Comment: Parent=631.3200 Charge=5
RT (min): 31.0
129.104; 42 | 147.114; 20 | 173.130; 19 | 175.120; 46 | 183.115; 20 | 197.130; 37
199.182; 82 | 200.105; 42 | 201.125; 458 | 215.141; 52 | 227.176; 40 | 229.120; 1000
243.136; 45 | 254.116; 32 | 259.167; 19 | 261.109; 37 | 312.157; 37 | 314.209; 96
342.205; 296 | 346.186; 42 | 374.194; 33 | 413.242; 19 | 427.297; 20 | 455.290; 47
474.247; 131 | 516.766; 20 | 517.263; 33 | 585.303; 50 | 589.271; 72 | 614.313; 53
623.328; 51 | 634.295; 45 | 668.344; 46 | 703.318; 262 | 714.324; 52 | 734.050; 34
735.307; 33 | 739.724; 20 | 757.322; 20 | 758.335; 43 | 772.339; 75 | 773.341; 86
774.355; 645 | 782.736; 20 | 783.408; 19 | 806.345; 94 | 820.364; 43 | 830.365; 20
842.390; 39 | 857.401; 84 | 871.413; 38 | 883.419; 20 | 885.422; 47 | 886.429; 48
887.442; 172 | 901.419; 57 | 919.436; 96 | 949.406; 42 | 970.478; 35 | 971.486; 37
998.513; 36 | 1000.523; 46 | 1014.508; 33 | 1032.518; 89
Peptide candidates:
- (+42.01)-IDLGTTYSC(+57.02)VGVFQQGRVEILANDQGNR: 90%
Theoretical neutral mass: 3151.5357 Da; Mass error: +8.9 ppm; Explained intensity: 33%
Fragment matches: 175.120 [y1] | 346.186 [y3] | 474.247 [y4] | 589.271 [y5] | 703.318 [y6] | 774.355 [y7] | 887.442 [y8] | 1000.523 [y9] | 757.322 [y7-NH3] | 243.136 [a2] | 342.205 [internal-VEI] | 455.290 [internal-VEIL]

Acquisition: The sample was obtained from Homo sapiens. The fragmentation method was HCD.